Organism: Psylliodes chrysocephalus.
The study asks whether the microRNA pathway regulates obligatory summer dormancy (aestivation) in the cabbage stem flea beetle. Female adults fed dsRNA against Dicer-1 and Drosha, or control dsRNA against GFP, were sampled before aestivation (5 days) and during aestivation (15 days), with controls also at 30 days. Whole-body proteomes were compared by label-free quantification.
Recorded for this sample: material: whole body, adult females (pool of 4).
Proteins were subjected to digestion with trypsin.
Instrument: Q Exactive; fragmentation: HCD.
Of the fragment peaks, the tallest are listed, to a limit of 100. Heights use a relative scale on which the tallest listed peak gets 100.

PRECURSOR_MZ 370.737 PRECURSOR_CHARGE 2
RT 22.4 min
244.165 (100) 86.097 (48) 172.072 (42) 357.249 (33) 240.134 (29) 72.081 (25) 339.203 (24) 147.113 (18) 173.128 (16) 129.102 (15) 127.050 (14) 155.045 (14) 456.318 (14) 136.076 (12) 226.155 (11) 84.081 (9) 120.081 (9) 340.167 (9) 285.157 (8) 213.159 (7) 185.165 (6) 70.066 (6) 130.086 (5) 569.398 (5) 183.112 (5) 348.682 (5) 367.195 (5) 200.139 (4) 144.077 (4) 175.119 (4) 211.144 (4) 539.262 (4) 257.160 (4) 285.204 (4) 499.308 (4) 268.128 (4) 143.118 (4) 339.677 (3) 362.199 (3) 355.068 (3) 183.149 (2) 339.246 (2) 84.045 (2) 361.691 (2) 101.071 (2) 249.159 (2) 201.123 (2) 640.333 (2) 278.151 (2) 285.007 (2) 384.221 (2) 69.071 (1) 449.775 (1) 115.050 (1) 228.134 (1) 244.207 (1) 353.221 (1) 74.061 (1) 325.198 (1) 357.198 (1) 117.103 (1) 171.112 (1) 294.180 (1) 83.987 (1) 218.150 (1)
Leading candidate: GNIVIPK (confidence 98%)
Elemental formula: C34H61N9O9
Calculated monoisotopic mass: 739.4592 Da
Cleavages seen: 5 of 6
Protein's organism: Psylliodes chrysocephalus
Fragment ions: y1 +K 147.113, y2 +P 244.165, y3 +I 357.249, y4 +V 456.318, y5 +I 569.398, y5++ 285.204, b2 +GN 172.072, b3 +I 285.157, b4 +V 384.221, y1-H2O 129.102, y1-NH3 130.086, y2-H2O 226.155, b2-NH3 155.045, b3-NH3 268.128, b4-NH3 367.195, a2 144.077, a3 257.160, internal-IP-CO 183.149, internal-IV-CO 185.165, internal-NI-CO 200.139, internal-IP 211.144, internal-IV 213.159, internal-NI 228.134, immonium P 70.066, immonium V 72.081, immonium K-NH3 84.081, immonium L/I 86.097